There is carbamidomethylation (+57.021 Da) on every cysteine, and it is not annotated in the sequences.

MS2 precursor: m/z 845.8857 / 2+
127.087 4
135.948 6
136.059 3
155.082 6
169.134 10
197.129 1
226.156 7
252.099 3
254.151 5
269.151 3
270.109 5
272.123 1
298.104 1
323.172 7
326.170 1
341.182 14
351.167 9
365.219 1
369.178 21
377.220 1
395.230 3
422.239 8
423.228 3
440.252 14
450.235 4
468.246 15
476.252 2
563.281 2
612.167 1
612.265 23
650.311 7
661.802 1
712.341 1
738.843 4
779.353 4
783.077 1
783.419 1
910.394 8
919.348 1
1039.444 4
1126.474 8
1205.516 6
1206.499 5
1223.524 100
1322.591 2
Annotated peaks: 476.252 is y5+ | 563.281 is y6+ | 650.311 is y7+ | 779.353 is y8+ | 910.394 is y9+ | 1039.444 is y10+ | 1126.474 is y11+ | 1223.524 is y12+ | 612.265 is y12++ | 1322.591 is y13+ | 661.802 is y13++ | 738.843 is y15++ | 272.123 is b3+ | 369.178 is b4+ | 468.246 is b5+ | 1205.516 is y12-H2O+ | 1206.499 is y12-NH3+ | 351.167 is b4-H2O+ | 450.235 is b5-H2O+ | 341.182 is a4+ | 440.252 is a5+ | 127.087 is internal GP-CO | 155.082 is internal GP | 169.134 is internal PV-CO | 197.129 is internal PV | 254.151 is internal GPV | 270.109 is internal DGP
Candidates:
- VDGPVPSEMESSGNGTK - 0.99
PTMs: none; Bonds covered: 11 of 16; Source protein: Melanoma inhibitory activity protein 2 (Mia2, Q91ZV0); Location: 1244-1260; Protein's organism: Mus musculus; Stretches of unproven order: V1-D2, G13-K17

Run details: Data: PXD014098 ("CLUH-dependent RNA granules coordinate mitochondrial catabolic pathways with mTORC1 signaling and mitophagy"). The sample is from Mus musculus. Experimental condition: material: primary hepatocytes; genotype: liver-specific Cluh knockout. Digest: trypsin. MS/MS on Q Exactive, fragmentation by HCD.